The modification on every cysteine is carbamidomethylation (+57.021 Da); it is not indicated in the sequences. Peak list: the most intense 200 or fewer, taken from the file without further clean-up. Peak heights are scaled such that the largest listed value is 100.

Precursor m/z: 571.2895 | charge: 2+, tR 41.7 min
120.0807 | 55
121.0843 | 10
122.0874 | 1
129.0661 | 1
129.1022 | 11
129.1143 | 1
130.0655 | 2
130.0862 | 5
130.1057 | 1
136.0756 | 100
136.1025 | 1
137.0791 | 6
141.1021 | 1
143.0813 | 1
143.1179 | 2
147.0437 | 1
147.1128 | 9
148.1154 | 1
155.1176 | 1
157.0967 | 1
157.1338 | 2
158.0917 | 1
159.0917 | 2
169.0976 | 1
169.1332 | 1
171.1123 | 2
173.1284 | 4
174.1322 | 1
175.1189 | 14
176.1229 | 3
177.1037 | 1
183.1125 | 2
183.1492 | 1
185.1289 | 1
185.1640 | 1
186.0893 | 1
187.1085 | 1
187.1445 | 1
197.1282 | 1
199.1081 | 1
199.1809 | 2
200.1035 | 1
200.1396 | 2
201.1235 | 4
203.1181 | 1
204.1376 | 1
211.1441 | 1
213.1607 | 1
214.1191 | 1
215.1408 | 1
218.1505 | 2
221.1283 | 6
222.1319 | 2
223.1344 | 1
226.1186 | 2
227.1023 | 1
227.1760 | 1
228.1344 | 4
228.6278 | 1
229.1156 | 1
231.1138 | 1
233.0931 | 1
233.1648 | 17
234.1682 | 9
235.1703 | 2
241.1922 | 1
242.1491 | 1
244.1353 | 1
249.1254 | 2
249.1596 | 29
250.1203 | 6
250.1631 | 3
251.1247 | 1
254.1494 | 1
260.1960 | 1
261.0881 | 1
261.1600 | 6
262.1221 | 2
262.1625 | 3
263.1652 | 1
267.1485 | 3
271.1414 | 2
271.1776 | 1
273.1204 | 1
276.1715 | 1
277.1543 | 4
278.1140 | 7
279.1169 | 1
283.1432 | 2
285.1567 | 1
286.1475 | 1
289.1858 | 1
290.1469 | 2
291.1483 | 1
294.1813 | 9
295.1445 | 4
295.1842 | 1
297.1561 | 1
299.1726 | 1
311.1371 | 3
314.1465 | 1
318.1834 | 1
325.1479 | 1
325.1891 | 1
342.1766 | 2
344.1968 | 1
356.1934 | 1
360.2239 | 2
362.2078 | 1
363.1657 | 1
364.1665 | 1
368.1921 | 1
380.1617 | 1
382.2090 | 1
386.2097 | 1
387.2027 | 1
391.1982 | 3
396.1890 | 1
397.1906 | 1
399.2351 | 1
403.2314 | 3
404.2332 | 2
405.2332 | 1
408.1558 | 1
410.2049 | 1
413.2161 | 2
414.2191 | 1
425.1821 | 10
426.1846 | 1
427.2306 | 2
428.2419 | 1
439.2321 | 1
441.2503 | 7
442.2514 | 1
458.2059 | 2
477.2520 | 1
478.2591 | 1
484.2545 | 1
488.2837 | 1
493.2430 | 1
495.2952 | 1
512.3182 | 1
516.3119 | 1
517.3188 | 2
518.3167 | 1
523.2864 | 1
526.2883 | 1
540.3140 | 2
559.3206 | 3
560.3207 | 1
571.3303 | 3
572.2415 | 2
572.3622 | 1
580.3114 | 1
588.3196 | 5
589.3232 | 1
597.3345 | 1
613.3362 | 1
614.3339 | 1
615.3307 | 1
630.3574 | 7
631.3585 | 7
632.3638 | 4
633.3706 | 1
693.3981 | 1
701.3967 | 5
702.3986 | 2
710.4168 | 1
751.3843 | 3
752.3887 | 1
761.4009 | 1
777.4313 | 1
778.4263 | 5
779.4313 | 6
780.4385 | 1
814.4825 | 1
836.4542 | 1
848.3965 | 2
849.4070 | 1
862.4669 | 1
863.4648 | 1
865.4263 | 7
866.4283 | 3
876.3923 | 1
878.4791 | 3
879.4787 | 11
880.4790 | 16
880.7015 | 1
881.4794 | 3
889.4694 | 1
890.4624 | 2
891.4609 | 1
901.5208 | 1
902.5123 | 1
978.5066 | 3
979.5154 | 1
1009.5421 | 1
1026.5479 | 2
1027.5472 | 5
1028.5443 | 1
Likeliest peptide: YLNYFFFK, near certain, 99%
Formula: C61H76N10O12; Precursor mass error: +0.0 ppm; Explained intensity: 53%; Bonds covered: 7 of 7; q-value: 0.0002; Order taken from the database: none
Matched peaks:
136.0756  imm. Y
120.0807  imm. F
249.1596  a(2)
129.1022  y(1)-H2O
425.1821  int. NYF
121.0843  imm. F 13C
294.1813  y(2)
147.1128  y(1)
441.2503  y(3)
865.4263  y(6)
278.1140  int. NY
250.1203  int. NY-CO
137.0791  imm. Y 13C
588.3196  y(4)
130.0862  y(1)-NH3
277.1543  b(2)
228.1344  int. LN
295.1445  int. FF
866.4283  y(6) 13C
267.1485  int. FF-CO
250.1631  a(2) 13C
751.3843  y(5)
311.1371  int. YF
978.5066  y(7)
391.1982  b(3)
200.1396  int. LN-CO
283.1432  int. YF-CO
458.2059  int. YFF
848.3965  b(6)
426.1846  int. NYF 13C
276.1715  y(2)-H2O
442.2514  y(3) 13C
589.3232  y(4) 13C
979.5154  y(7) 13C
752.3887  y(5) 13C
295.1842  y(2) 13C
251.1247  int. NY-CO 13C
849.4070  b(6) 13C
279.1169  int. NY 13C
148.1154  y(1) 13C
122.0874  imm. F 13C2
286.1475  y(4)-NH3 2+

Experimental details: The protease here was trypsin. Spectra were recorded on Q Exactive HF using HCD fragmentation.